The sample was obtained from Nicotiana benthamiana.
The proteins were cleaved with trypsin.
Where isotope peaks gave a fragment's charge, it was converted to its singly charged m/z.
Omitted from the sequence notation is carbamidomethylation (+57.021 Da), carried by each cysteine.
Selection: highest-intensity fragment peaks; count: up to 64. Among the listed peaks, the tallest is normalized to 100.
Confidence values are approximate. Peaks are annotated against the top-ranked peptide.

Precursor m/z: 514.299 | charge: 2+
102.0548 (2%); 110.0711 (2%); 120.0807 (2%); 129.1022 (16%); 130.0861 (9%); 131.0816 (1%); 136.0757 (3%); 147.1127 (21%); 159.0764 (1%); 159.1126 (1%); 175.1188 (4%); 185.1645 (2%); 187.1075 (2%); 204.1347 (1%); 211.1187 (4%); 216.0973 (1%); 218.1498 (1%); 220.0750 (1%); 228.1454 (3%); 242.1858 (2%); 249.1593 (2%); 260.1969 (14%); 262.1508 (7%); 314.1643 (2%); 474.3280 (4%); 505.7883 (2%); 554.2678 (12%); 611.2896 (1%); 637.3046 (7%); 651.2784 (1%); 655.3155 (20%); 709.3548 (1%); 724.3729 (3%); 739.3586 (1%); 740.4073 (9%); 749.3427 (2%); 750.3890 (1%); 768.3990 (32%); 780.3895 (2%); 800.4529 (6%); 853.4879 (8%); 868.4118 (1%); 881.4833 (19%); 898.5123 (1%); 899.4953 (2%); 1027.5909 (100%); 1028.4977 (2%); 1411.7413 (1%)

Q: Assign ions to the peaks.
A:
y1 +K	147.1127
y2 +L	260.1969
y4 +TI	474.3280
y7 +PND	800.4529
b2 +AR	228.1454
b5 +PND	554.2678
b6 +T	655.3155
b7 +I	768.3990
b8 +L	881.4833
y1-H2O	129.1022
y1-NH3	130.0861
y2-H2O	242.1858
b2-NH3	211.1187
b6-H2O	637.3046
b7-H2O	750.3890
a7	740.4073
a8	853.4879
parent-NH3²⁺	505.7883
parent	1027.5909

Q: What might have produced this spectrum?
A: ARPNDTILK (almost certain)

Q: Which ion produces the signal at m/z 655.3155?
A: The peak at m/z 655.3155 is the ion b6, which here means the first 6 residues (ARPNDT), charge 1+.

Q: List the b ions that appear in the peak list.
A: b2, b5, b6, b7 and b8.